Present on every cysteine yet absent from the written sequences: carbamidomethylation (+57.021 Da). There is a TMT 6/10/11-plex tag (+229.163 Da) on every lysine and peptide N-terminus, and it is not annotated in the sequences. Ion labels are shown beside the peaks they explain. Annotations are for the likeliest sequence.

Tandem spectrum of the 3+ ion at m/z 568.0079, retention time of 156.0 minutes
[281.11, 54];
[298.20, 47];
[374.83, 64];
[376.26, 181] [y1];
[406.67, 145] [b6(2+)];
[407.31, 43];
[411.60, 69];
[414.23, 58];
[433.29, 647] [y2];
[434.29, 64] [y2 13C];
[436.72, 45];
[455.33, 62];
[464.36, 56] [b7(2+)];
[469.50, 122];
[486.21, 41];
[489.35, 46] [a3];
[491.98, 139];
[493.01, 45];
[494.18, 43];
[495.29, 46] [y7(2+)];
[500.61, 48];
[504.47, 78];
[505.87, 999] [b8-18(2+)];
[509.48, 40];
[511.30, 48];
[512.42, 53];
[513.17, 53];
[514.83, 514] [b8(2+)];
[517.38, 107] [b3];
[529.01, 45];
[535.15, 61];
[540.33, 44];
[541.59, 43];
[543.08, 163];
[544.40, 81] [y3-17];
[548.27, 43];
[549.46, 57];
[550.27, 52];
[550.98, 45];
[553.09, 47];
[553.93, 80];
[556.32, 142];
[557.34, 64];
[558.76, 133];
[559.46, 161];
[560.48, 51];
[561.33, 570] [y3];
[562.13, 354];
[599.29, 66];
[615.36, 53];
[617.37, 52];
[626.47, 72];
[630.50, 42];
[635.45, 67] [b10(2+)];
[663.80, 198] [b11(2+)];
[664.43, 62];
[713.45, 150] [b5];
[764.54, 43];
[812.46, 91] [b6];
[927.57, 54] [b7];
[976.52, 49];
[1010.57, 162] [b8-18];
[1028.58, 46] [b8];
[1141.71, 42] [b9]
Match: SSLPVVDTLQGK, probability 0.99
Mods: only the fixed ones | Molecular formula: C70[13C]8H134N16[15N]2O23 | Mass error: -3.5 ppm | Bond coverage: 8 of 11 | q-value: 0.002 | Neutral mass: 1701.002 Da | Specificity: one end was not made by the enzyme | Residues the ladder does not order: S1-L3, P4-V5

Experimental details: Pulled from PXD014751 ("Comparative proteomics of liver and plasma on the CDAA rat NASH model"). The material is from Rattus norvegicus. Sample details: strain: Han Wistar (RjHan:WI); time: 12 weeks on diet; diet: CDAA and CSAA animals mixed in one TMT plex. Protein cleavage by trypsin. MS2 spectra: CID, acquired on Orbitrap Fusion Lumos. Expect fragment mass errors of up to 0.5 m/z.